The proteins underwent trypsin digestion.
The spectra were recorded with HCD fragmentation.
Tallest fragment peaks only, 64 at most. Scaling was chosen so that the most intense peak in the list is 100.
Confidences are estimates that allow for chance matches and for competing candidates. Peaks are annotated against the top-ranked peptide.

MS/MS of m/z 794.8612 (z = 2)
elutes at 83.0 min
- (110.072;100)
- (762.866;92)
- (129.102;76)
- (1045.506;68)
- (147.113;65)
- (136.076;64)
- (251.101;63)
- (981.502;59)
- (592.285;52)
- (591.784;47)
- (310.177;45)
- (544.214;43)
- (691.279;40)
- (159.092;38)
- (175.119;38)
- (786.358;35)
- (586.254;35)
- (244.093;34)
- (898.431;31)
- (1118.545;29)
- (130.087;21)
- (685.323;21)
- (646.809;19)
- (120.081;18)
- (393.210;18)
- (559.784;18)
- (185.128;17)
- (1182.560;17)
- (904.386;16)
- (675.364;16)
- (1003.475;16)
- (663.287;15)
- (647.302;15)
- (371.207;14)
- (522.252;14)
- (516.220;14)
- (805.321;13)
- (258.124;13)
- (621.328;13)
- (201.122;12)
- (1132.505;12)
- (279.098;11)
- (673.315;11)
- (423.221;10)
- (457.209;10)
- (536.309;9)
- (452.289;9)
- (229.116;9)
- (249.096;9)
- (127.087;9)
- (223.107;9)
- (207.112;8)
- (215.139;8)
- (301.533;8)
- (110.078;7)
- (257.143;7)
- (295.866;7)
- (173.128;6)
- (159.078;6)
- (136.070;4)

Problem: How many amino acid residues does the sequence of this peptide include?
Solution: Residues: 12.

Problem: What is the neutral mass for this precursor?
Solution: With 1.00728 as the proton mass, (m/z − 1.00728) × 2 = 1587.708 Da.

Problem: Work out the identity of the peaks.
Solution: 147.113 [y1]; 310.177 [y2]; 457.209 [y3]; 586.254 [y4]; 685.323 [y5]; 898.431 [y7]; 1045.506 [y8]; 1182.560 [y9]; 591.784 [y9++]; 279.098 [b2]; 544.214 [b4]; 691.279 [b5]; 805.321 [b6]; 904.386 [b7]; 1132.505 [b9]; 129.102 [y1-H2O]; 130.087 [y1-NH3]; 393.210 [y3-CH4SO]; 522.252 [y4-CH4SO]; 621.328 [y5-CH4SO]; 981.502 [y8-CH4SO]; 559.784 [y9-CH4SO++]; 646.809 [y10-H2O++]; 647.302 [y10-NH3++]; 251.101 [a2]; 516.220 [a4]; 663.287 [a5]; 201.122 [internal VE-CO]; 229.116 [internal VE]; 110.072 [immonium H]; 120.081 [immonium F]; 136.076 [immonium Y]; 592.285 [y9++ iso1]

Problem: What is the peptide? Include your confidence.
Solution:
1. DYQHFNVVEM[Oxidation]YK, probability 99%

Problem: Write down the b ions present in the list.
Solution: b2, b4, b5, b6, b7 and b9.

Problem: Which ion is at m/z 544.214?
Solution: The ion at m/z 544.214 is b4, corresponding to the first 4 residues (DYQH), charge 1+.

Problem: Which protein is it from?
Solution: Serine/threonine-protein kinase PAK 6 (PAK6, Q9NQU5), residues 458 to 469.

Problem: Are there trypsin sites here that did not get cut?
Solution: None.